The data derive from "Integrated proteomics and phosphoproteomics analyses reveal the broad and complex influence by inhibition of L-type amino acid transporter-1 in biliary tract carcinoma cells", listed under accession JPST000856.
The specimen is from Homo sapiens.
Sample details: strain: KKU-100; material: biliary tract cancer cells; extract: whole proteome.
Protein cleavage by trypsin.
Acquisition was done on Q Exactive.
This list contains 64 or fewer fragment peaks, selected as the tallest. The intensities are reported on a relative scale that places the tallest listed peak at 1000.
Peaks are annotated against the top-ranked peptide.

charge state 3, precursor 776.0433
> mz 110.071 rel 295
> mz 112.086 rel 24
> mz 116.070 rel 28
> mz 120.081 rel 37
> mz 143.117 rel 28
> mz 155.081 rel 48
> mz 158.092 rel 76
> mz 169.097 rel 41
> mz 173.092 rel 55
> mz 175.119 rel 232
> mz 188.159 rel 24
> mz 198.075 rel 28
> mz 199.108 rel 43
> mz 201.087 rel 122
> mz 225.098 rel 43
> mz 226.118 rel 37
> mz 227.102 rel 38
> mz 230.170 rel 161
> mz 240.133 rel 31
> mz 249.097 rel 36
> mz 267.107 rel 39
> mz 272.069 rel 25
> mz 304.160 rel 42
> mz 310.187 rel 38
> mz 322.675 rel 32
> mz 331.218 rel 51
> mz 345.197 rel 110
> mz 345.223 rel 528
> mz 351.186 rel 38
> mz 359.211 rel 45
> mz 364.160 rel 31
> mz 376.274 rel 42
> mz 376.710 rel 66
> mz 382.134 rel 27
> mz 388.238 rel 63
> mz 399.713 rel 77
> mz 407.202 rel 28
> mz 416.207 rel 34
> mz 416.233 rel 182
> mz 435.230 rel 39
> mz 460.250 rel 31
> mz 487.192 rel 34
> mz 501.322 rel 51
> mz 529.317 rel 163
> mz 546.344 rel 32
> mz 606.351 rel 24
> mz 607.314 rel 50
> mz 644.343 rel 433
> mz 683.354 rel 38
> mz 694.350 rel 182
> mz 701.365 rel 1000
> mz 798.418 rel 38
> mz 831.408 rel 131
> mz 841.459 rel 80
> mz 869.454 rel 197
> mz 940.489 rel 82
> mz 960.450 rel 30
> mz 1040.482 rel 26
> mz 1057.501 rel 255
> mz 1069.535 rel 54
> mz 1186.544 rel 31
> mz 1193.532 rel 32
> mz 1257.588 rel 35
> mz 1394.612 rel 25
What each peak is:
175.119	y(1)
345.223	y(3)
460.250	y(4)
607.314	y(5)
304.160	y(5) 2+
694.350	y(6)
831.408	y(7)
416.207	y(7) 2+
960.450	y(8)
1057.501	y(9)
1186.544	y(10)
1257.588	y(11)
345.197	b(1)
416.233	b(2)
529.317	b(3)
644.343	b(4)
701.365	b(5)
798.418	b(6)
869.454	b(7)
940.489	b(8)
1069.535	b(9)
158.092	y(1)-NH3
407.202	y(7)-H2O 2+
1040.482	y(9)-NH3
683.354	b(5)-H2O
388.238	a(2)
501.322	a(3)
841.459	a(7)
155.081	int GP
169.097	int PA
173.092	int AE-CO
199.108	int EP-CO
201.087	int AE
225.098	int HS
226.118	int GPA
227.102	int EP
240.133	int PAA
249.097	int EH-H2O
267.107	int EH
364.160	int PEH
487.192	int HSFD
110.071	H immonium
112.086	R-NH3 immonium
120.081	F immonium
230.170	intact tag
Best hit: (+229.16)-DALDGPAAEAEPEHSFDGLR
Posterior probability: 0.99
PTMs: a TMT 6/10/11-plex tag on the N-terminus; Formula: C97[13C]4H153N26[15N]O36; Monoisotopic mass: 2325.1076 Da; From protein: Plectin (PLEC, Q15149); Measured neutral mass: 2325.108 Da; Order not fixed by the main ion series: G18-L19